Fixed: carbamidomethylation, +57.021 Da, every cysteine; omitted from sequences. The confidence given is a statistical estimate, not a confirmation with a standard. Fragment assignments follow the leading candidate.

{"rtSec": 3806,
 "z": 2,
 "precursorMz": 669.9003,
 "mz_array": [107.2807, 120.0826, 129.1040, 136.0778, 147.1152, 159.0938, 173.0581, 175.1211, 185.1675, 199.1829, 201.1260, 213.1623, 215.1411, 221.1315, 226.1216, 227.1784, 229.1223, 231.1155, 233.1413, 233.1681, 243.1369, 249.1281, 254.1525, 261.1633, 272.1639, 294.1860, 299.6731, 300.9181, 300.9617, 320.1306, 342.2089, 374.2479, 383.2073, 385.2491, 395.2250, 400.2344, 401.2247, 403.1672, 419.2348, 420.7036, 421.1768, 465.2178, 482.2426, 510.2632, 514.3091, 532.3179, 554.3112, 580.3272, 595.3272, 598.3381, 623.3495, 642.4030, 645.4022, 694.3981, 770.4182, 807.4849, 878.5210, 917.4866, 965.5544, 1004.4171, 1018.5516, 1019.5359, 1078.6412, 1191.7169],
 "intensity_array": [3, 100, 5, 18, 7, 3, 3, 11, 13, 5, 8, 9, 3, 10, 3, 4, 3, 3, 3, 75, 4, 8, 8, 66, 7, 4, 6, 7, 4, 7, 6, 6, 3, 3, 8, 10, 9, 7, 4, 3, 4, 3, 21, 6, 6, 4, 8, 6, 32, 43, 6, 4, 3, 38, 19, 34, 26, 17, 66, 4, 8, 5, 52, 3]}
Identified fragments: 175.1211 (y1 +R); 482.2426 (y4 +SGY); 595.3272 (y5 +L); 694.3981 (y6 +V); 807.4849 (y7 +L); 878.5210 (y8 +A); 965.5544 (y9 +S); 1078.6412 (y10 +L); 1191.7169 (y11 +L); 261.1633 (b2 +FL); 374.2479 (b3 +L); 532.3179 (b5 +SA); 645.4022 (b6 +L); 465.2178 (y4-NH3); 514.3091 (b5-H2O); 233.1681 (a2); 185.1675 (LV-CO internal); 199.1829 (LL-CO internal); 201.1260 (LS internal); 213.1623 (LV internal); 227.1784 (LL internal); 254.1525 (LSA-H2O internal); 272.1639 (LSA internal); 385.2491 (LLSA internal); 120.0826 (Imm-F); 136.0778 (Imm-Y)
Peptide call: FLLSALVLSGYR
Posterior probability: 0.99
Alternatives: nothing close
Modified residues: none
Molecular formula: C64H103N15O16
Calculated mass: 1337.7707 Da
Error: +11.4 ppm
Share of listed intensity explained: 70%
Bond coverage: 9 of 11
Stretches of unproven order: S9-Y11

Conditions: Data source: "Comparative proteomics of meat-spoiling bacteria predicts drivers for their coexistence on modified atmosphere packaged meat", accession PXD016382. Peptides were generated by digestion with trypsin. These are HCD spectra acquired on Q Exactive HF-X.